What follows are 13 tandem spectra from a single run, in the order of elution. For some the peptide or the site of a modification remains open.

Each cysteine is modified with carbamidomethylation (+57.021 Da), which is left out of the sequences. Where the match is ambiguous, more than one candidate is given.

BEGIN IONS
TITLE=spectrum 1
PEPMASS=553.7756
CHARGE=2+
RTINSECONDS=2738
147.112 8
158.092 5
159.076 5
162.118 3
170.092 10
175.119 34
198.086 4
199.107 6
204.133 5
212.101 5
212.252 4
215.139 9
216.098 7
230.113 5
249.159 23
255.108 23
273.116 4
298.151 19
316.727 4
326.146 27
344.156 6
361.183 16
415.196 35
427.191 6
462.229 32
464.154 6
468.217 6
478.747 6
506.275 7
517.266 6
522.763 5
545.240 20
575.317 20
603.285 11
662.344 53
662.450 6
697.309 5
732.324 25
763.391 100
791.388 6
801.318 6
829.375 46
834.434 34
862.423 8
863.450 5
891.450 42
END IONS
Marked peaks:
763.391 y7
662.344 y6
891.450 y9
834.434 y8
175.119 y1
462.229 y4
326.146 b5-H2O
255.108 b4-H2O
575.317 y5
361.183 y3
215.139 internal LT
216.098 b3
344.156 b5
427.191 b6-H2O
159.076 internal GT
230.113 internal TGA
212.101 internal TGA-H2O
158.092 y1-NH3
198.086 b3-H2O
273.116 b4
Match: GGTGATSLTADR, uncertain; alternatively GGTGATSITADR, uncertain
I/L variants: identical fragment masses.

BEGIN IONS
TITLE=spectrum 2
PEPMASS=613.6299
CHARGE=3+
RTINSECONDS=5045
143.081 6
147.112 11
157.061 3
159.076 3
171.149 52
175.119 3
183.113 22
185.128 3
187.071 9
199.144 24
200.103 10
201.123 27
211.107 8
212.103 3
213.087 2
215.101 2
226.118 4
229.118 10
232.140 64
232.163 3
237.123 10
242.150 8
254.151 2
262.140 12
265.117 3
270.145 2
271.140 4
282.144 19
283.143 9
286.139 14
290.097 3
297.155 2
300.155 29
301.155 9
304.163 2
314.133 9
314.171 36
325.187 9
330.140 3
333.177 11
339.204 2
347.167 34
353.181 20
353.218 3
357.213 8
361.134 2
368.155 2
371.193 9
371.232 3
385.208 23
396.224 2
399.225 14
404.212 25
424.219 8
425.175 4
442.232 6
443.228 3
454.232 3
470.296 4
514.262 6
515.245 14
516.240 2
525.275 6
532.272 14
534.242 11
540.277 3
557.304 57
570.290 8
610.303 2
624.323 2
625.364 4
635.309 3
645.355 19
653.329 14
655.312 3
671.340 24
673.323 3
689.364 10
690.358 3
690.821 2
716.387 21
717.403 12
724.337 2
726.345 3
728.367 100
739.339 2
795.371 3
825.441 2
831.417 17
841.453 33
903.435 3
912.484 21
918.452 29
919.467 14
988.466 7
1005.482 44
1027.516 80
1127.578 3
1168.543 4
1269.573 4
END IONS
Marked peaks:
1005.482 y10
314.171 y6-H2O^2+
918.452 y9
300.155 b3
201.123 a2
404.212 y4
671.340 b7
716.387 y7
353.181 b4-H2O
645.355 y6
282.144 b3-H2O
831.417 y8
532.272 y5
653.329 b7-H2O
515.245 y5-NH3
262.140 y2
333.177 y3
147.112 y1
229.118 b2
371.193 b4
211.107 b2-H2O
570.290 b6
424.219 b5-H2O
242.150 internal VAA
988.466 y10-NH3
514.262 y5-H2O
442.232 b5
1168.543 y11
1269.573 y12
271.140 internal AAQ
635.309 y12^2+
903.435 b9-H2O
726.345 y14-NH3^2+
290.097 internal SSD
690.821 y13-NH3^2+
361.134 internal SSDA
Match: EVAAAQTYSSDALQAADK, secure
Further peaks fit a co-eluting peptide: VVDALGNPIDGR, charge 2, m/z 613.33; its peaks: y1 175.119, b2 199.144, y2 232.140, y3 347.167, b4 385.208, y5 557.304, y7 728.367, y8 841.453, y9 912.484, y10 1027.516

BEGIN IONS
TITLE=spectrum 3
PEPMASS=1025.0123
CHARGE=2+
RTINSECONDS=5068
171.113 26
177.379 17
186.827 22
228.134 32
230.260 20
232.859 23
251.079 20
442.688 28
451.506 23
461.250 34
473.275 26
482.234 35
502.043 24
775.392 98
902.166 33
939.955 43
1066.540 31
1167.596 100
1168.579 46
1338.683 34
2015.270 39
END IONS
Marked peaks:
1167.596 y10
775.392 y14^2+
939.955 y19^2+
482.234 b7-H2O
461.250 y3
228.134 internal NI
1066.540 y9
171.113 b2
Match: GLAGSGGPDGITGPHSNIWQK, probable

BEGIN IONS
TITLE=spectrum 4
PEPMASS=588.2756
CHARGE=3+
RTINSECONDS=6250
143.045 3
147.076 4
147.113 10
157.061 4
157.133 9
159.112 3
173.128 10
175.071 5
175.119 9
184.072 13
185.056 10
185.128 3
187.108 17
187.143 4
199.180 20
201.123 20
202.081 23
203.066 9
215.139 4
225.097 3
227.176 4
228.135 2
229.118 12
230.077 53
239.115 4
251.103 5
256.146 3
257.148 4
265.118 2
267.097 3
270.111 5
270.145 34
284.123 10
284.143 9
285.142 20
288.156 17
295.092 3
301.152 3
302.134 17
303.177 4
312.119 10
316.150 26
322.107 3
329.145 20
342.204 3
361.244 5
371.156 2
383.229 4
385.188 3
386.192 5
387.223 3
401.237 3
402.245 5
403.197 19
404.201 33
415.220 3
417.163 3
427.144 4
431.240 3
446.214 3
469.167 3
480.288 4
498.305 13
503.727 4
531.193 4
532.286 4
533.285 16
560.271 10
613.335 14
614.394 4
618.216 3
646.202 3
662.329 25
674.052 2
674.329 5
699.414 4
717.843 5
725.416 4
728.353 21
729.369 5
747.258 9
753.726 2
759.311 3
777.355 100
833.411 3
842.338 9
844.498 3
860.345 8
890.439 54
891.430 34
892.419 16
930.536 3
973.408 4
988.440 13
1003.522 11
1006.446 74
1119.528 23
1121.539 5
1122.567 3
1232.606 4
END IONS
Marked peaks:
1006.446 y8
230.077 b2
891.430 y7
316.150 internal SDL
202.081 a2
1119.528 y9
728.353 y6
329.145 b3
302.134 internal DVS
613.335 y5
498.305 y4
988.440 y8-H2O
312.119 b3-NH3
147.113 y1
284.123 internal DVS-H2O
560.271 y9^2+
717.843 y12^2+
361.244 y3
674.329 y11^2+
503.727 y8^2+
480.288 y4-H2O
1232.606 y10
446.214 y7^2+
342.204 internal DLI
469.167 internal DDHT
417.163 internal DVSD
301.152 a3
415.220 internal VSDL
Match: NDVSDLIDYDDHTLK, secure

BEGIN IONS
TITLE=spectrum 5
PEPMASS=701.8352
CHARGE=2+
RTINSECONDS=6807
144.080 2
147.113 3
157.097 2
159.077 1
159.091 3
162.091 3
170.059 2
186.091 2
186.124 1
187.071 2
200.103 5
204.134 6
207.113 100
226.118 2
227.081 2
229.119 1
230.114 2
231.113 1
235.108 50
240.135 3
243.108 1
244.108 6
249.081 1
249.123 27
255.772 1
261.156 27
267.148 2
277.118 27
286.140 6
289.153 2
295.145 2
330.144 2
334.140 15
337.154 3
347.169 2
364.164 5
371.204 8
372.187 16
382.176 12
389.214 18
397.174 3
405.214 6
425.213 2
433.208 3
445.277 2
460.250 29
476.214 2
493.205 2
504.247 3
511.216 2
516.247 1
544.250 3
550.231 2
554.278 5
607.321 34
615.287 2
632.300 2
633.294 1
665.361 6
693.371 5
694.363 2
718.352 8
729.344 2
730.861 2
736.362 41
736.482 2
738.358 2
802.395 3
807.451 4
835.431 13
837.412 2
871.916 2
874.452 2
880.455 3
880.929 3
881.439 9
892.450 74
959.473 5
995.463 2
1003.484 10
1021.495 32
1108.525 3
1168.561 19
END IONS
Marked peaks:
207.113 a2
892.450 y9
235.108 b2
736.362 y7
607.321 y6
1021.495 y10
460.250 y5
277.118 internal FE
249.123 internal FE-CO
261.156 y3
1168.561 y11
389.214 y4
372.187 y4-NH3
334.140 internal FEG
835.431 y8
382.176 b3
1003.484 y10-H2O
718.352 y7-H2O
371.204 y4-H2O
286.140 internal EGV
204.134 y2
200.103 internal AQ
364.164 b3-H2O
433.208 internal FEGV
147.113 y1
187.071 internal EG
267.148 internal FF-CO
295.145 internal FF
493.205 b4-H2O
476.214 internal EFAQ
550.231 b5-H2O
157.097 internal GV
511.216 b4
347.169 internal FAQ
243.108 internal QGG
229.119 internal VE
186.124 y2-H2O
159.077 internal EG-CO
Match: SFFEGVEFAQGGK, secure

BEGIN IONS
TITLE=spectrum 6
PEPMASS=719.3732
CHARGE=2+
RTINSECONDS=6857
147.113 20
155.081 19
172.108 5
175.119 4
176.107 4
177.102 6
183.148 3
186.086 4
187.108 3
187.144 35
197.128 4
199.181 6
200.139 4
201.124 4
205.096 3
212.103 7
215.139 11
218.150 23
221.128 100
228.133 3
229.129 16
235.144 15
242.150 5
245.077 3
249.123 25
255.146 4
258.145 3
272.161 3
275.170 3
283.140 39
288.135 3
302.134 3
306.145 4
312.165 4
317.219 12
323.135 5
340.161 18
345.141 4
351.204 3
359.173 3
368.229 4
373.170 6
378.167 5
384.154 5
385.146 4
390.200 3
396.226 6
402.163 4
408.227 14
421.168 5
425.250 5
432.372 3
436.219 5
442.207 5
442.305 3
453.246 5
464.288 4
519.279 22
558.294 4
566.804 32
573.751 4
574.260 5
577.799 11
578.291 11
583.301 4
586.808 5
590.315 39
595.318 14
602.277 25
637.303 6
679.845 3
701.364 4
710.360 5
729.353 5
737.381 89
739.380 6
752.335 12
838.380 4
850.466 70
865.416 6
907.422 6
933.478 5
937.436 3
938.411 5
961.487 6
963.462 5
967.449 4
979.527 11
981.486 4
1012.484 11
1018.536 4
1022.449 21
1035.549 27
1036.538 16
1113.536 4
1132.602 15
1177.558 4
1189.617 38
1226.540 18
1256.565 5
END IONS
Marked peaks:
221.128 a2
737.381 y7
850.466 y8
283.140 internal PGQ
590.315 y6
1189.617 y12
566.804 y11^2+
1035.549 y10
249.123 b2
218.150 y2
519.279 y5
147.113 y1
155.081 internal GP
340.161 internal GPGQ
1132.602 y11
595.318 y12^2+
317.219 y3
212.103 internal GPG
177.102 internal FG-CO
373.170 internal ASDV
396.226 internal PGQL
586.808 y12-NH3^2+
442.207 b5-H2O
242.150 internal QL
710.360 parent-H2O^2+
306.145 b3
701.364 b7
186.086 internal GQ
201.124 y2-NH3
558.294 y11-NH3^2+
200.139 y2-H2O
359.173 internal FGPG
205.096 internal FG
288.135 b3-H2O
302.134 internal SDV
Match: TFGPGQLFASDVAK, secure

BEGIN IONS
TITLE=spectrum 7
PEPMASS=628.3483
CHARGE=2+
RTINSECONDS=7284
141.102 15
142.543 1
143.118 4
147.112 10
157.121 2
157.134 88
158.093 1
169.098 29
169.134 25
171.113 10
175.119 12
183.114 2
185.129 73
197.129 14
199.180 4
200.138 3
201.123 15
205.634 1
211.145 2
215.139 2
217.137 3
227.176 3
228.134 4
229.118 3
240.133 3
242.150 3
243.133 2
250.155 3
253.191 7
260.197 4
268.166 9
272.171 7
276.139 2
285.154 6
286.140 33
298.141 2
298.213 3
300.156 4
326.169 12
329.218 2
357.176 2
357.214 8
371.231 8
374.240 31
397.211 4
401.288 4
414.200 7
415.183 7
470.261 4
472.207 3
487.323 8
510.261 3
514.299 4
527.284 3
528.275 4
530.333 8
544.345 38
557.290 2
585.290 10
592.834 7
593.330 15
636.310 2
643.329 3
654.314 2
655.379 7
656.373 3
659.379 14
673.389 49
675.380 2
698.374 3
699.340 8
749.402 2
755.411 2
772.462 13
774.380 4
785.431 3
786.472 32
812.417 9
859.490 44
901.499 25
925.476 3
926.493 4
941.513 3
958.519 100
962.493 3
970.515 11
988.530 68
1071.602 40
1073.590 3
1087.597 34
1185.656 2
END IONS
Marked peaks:
988.530 y8
859.490 y7
1087.597 y9
169.098 b2
141.102 a2
659.379 y5
772.462 y6
326.169 internal PVE
175.119 y1
970.515 y8-H2O
268.166 b3
530.333 y4
592.834 y10^2+
397.211 b4
401.288 y3
250.155 b3-H2O
158.093 y1-NH3
Match: APVESLEELIR, secure
Further peaks fit a co-eluting peptide: ALLGDIEGINIK, charge 2, m/z 628.37; its peaks: y1 147.112, b2 185.129, y2 260.197, b3 298.213, y3 374.240, b5 470.261, y4 487.323, y5 544.345, y6 673.389, y7 786.472, y8 901.499, y9 958.519, y10 1071.602

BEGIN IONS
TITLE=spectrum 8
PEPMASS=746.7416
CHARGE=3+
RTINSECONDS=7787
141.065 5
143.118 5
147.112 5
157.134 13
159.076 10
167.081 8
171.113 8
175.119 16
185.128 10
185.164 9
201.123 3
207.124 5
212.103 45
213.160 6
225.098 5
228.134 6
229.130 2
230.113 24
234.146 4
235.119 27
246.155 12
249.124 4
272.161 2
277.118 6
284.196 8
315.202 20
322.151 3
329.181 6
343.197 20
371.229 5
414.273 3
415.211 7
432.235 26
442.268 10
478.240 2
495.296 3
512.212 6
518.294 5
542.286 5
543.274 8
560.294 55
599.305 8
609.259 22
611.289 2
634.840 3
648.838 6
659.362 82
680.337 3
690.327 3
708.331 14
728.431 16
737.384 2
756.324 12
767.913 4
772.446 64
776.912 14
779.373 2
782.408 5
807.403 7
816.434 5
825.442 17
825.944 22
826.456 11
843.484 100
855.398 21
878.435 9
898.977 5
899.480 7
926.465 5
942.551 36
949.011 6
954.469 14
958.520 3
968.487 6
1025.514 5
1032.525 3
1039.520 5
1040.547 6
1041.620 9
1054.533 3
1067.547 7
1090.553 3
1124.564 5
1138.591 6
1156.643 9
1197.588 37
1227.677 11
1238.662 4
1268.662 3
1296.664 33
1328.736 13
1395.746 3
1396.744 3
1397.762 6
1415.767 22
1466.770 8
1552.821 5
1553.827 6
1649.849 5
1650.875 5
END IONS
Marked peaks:
843.484 y7
659.362 y5
772.446 y6
560.294 y4
212.103 b3-H2O
1197.588 b12
942.551 y8
1296.664 b13
235.119 internal PH
432.235 y3
230.113 b3
1415.767 y13
609.259 internal PHSTAD
825.944 y15^2+ isotope
315.202 a4
343.197 b4
825.442 y15^2+
175.119 y1
776.912 y14^2+
157.134 internal AI-CO
1328.736 y12
246.155 y2
1227.677 y11
826.456 y7-NH3
185.128 internal AI
159.076 b2
442.268 b5
185.164 internal IV-CO
1041.620 y9
1156.643 y10
171.113 internal VA
1466.770 b15
284.196 internal AIV
599.305 b12^2+
543.274 y4-NH3
899.480 y16^2+ isotope
415.211 y3-NH3
1553.827 y14 isotope
228.134 internal VQ
213.160 internal IV
648.838 b13^2+
1397.762 y13-H2O
141.065 b2-H2O
542.286 y4-H2O
816.434 y15-H2O^2+
207.124 internal PH-CO
225.098 internal HS
371.229 internal SAIV
898.977 y16^2+
1552.821 y14
143.118 internal VA-CO
767.913 y14-H2O^2+
1268.662 a13
414.273 a5
322.151 internal PHS
272.161 internal SAI
229.130 y2-NH3
Match: ASAIVFPHSTADVVALVQWAR, secure

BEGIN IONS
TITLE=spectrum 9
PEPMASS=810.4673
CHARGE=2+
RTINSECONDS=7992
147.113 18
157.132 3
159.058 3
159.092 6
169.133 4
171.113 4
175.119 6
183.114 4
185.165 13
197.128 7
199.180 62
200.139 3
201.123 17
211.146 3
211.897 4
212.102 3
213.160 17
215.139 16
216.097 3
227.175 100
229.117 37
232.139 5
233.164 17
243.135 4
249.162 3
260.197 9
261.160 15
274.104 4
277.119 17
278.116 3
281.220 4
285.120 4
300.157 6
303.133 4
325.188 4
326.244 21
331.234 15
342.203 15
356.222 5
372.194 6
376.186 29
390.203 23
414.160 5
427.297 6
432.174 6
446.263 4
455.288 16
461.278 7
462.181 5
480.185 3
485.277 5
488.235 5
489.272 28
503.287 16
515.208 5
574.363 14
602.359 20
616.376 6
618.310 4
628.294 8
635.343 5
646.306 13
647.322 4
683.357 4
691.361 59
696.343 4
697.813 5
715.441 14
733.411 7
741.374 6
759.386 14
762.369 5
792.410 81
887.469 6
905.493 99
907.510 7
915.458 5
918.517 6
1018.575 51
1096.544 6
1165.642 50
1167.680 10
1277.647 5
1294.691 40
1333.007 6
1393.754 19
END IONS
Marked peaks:
227.175 b2
905.493 y9
792.410 y8
199.180 a2
691.361 y7
1018.575 y10
1165.642 y11
1294.691 y12
229.117 internal VE
376.186 internal VEF
489.272 internal LVEF
390.203 internal EFI
326.244 b3
602.359 b5
1393.754 y13
147.113 y1
213.160 internal LV
201.123 internal VE-CO
277.119 internal EF
233.164 internal FI-CO
455.288 b4
503.287 internal EFII
215.139 internal IT
331.234 y3
342.203 internal LVE
261.160 internal FI
715.441 b6
574.363 a5
185.165 internal LV-CO
260.197 y2
197.128 internal IT-H2O
300.157 internal DAI
372.194 internal EFI-H2O
1277.647 y12-NH3
446.263 y4
Match: LLVEFIITGSTDAIK, secure

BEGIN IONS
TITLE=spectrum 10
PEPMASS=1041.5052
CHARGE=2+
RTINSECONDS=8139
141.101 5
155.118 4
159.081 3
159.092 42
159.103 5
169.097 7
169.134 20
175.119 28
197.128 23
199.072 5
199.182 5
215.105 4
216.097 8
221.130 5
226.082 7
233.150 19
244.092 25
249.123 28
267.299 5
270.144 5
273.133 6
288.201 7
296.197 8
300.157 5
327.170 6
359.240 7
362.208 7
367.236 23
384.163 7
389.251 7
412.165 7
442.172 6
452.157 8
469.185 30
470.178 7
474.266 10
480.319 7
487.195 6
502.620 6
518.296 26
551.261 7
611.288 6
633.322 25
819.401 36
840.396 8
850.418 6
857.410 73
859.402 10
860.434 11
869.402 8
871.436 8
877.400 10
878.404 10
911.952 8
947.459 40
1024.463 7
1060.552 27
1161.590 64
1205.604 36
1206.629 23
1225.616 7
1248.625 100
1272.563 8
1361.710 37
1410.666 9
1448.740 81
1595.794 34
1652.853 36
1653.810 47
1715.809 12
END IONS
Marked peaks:
1248.625 y10
1448.740 y12
1161.590 y9
159.092 Imm-W
947.459 y7
1361.710 y11
819.401 y6
1652.853 y14
1595.794 y13
469.185 b4-H2O
175.119 y1
1060.552 y8
518.296 y4
244.092 b2
633.322 y5
216.097 a2
412.165 b3-H2O
226.082 b2-H2O
288.201 y2
389.251 y3
487.195 b4
Match: ENWGFSLSTLQWDETLR, secure

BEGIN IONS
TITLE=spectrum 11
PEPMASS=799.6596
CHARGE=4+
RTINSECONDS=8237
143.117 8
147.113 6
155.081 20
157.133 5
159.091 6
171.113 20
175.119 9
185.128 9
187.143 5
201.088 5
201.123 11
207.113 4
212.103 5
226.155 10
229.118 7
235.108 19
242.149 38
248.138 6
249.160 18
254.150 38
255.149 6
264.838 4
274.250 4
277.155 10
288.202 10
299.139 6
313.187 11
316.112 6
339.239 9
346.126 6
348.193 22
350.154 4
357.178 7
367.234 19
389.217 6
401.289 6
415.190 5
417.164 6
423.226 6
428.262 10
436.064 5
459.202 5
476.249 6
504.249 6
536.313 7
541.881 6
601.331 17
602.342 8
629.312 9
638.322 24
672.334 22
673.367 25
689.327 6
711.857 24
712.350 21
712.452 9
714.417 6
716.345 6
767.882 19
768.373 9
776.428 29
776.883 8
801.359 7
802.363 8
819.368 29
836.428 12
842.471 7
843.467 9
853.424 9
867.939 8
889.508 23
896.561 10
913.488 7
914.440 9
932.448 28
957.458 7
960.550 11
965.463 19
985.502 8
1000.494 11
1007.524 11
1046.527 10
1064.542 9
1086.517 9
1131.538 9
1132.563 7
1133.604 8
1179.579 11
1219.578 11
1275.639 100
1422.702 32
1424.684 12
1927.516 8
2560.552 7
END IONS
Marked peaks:
1275.639 y10
242.149 b3
254.150 internal PGV
1422.702 y11
819.368 b10
932.448 b11
673.367 y5
711.857 y11^2+
638.322 y10^2+
348.193 internal IYA
171.113 b2
367.234 internal LPGV
965.463 y7
601.331 internal PGVIYA
836.428 y6
313.187 internal AIQ
1046.527 y8-H2O
1086.517 b13
914.440 b11-H2O
629.312 y10-H2O^2+
1064.542 y8
985.502 y27^3+
867.939 y14^2+
143.117 a2
536.313 y4
801.359 b10-H2O
357.178 b4
389.217 internal IQF
476.249 a5
147.113 y1
423.226 y3
504.249 b5
Match: VAADFGSGGGLPGVIYAIQFPNVEYHLFEK, secure

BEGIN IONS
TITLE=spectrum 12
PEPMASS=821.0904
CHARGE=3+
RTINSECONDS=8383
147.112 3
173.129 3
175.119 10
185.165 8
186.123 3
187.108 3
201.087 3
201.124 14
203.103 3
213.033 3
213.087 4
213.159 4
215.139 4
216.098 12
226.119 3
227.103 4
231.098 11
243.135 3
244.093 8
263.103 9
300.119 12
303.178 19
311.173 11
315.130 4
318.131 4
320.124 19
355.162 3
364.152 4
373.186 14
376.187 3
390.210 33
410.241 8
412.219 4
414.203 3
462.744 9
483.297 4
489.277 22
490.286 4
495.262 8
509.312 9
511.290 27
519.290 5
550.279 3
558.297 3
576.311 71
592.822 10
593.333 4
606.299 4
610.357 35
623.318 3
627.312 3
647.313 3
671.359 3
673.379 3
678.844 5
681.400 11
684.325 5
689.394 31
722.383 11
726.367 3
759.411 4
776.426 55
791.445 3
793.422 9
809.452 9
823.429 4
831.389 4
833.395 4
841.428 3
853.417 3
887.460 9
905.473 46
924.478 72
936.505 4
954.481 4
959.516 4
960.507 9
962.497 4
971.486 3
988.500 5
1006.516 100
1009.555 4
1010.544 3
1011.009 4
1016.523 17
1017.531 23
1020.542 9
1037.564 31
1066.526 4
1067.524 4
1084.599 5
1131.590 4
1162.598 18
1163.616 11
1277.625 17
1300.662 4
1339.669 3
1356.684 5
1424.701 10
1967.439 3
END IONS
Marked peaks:
1006.516 y10
924.478 b9
576.311 y6
776.426 y8
905.473 y9
610.357 b6
390.210 y4
689.394 y7
1037.564 b10
511.290 b5
489.277 y5
320.124 internal FDG
303.178 y3
1162.598 y12
1016.523 y20-H2O^2+
1277.625 y13
201.124 internal VT
373.186 y4-NH3
216.098 internal SGA
300.119 internal TES-H2O
231.098 internal TE
681.400 b7
311.173 internal PVN
175.119 y1
1424.701 y14
809.452 b8
263.103 internal FD
1020.542 b10-NH3
887.460 y9-H2O
509.312 internal PVNVV
244.093 internal QD
410.241 internal PVNV
1356.684 b13
988.500 y10-H2O
593.333 b6-NH3
412.219 b4
315.130 internal AQD
318.131 internal TES
213.087 internal TE-H2O
791.445 b8-H2O
173.129 internal VT-CO
203.103 internal TE-CO
376.187 internal DIF
558.297 y6-H2O
187.108 internal SV
Match: TPVNVVAQDIFDGVTESISVSGAR, probable

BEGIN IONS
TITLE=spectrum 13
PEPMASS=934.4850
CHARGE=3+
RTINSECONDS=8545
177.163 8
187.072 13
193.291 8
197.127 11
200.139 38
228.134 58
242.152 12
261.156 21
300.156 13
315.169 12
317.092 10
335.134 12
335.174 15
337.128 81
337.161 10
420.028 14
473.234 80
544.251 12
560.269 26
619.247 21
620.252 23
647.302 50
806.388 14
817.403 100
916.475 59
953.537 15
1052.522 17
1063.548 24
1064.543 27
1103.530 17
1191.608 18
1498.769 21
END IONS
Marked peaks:
817.403 y8
473.234 y4
916.475 y9
228.134 b2
647.302 y6
200.139 a2
1064.543 y10 isotope
560.269 y5
1063.548 y10
261.156 y2
1191.608 y11
187.072 internal GE
300.156 internal GEI
315.169 b3
242.152 internal IQ
Match: NISPTLGPISSIMGEIQFVGLSSPDNK, probable

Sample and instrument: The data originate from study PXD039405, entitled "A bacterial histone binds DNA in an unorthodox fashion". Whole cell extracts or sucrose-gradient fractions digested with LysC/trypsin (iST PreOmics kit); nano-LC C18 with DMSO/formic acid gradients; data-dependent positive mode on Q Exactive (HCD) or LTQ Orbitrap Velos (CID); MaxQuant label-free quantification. Recorded for this sample: organism: Bdellovibrio bacteriovorus; material: cells; extract: whole cell extract; method: Q Exactive, HCD, 120 min gradient. Protein cleavage by trypsin. Peptide fragmentation: HCD.